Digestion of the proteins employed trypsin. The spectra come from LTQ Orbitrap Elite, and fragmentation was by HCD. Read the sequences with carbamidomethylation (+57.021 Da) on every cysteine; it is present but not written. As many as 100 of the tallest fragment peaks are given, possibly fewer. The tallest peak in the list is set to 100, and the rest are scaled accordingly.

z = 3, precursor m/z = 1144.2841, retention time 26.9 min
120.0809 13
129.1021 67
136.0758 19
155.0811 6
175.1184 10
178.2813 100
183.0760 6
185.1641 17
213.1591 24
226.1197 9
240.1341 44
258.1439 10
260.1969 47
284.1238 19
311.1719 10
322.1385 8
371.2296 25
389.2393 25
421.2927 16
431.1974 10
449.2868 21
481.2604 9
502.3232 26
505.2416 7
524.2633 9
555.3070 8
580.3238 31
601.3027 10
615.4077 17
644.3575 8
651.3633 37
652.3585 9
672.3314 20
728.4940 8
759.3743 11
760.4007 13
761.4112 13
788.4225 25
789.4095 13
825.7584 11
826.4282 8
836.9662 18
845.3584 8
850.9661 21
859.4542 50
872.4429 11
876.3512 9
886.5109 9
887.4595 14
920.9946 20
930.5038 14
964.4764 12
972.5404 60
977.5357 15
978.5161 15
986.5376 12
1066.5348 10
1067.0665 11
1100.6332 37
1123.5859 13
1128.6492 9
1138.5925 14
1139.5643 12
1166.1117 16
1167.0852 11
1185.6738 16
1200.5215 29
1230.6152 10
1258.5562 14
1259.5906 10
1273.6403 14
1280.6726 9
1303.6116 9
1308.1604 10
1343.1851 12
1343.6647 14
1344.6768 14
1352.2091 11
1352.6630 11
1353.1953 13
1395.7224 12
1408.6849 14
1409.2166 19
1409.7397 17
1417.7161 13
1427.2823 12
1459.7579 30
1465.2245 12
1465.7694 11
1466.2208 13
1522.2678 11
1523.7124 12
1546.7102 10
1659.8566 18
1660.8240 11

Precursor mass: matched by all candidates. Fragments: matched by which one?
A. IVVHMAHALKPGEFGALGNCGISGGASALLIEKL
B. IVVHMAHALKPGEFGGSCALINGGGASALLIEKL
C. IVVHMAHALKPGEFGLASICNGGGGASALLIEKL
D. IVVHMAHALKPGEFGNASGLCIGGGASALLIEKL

Candidate C.

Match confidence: near certain, 99%
Fragment assignments:
mz,ion
972.5404,b9
859.4542,b8
260.1969,y2
240.1341,EK-H2O internal
651.3633,b6
1100.6332,b10
580.3238,b5
1459.7579,y15
502.3232,y4
788.4225,b7
371.2296,y3-H2O
389.2393,y3
213.1591,b2
850.9661,b16++
449.2868,b4
920.9946,b18-H2O++
284.1238,PGE internal
1659.8566,y17
615.4077,y5
185.1641,a2
421.2927,a4
1185.6738,y13
1166.1117,y24++
977.5357,b19-H2O++
1138.5925,precursor-NH3+++
1343.6647,b28-NH3++
1123.5859,b21++
120.0809,Imm-F
986.5376,b19++
1343.1851,b28-H2O++
258.1439,EK internal
1308.1604,b27-NH3++
1128.6492,y12
728.4940,y6
155.0811,PG internal